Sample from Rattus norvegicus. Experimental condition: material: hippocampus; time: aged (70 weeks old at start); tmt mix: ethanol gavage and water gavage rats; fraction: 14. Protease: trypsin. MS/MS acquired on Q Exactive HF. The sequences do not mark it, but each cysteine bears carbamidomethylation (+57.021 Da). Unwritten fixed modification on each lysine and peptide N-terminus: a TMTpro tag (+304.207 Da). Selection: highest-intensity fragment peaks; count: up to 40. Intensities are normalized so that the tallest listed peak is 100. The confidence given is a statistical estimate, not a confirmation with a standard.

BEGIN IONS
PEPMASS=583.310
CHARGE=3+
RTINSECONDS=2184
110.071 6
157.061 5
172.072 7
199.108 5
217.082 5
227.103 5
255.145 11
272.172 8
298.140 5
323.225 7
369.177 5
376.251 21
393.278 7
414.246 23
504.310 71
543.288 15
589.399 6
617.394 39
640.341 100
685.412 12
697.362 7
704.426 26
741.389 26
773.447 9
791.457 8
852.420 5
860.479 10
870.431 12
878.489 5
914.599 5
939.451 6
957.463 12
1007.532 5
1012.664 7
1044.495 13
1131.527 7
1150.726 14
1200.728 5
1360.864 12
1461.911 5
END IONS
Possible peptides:
1) AQLSSSETPEAAPR [99%]
Modifications: only the fixed ones | Chemical formula: C67[13C]7H123N19[15N]2O27 | Calculated mass: 1746.9073 Da | Intensity explained: 83% | Bond coverage: 11 of 13 | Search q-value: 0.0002 | Order not fixed by the main ion series: P13-R14
Matched peaks: internal TP at 199.108, internal SE at 217.082, internal PE at 227.103, y(2)-NH3 at 255.145, y(2) at 272.172, internal PEA at 298.140, internal PEAA at 369.177, b(1) at 376.251, y(4) at 414.246, b(2) at 504.310, y(5) at 543.288, a(3) at 589.399, b(3) at 617.394, y(6) at 640.341, b(4) at 704.426, y(7) at 741.389, b(5)-H2O at 773.447, b(5) at 791.457, y(8)-H2O at 852.420, b(6)-H2O at 860.479, y(8) at 870.431, b(6) at 878.489, y(9)-H2O at 939.451, y(9) at 957.463, b(7) at 1007.532, y(10) at 1044.495, y(11) at 1131.527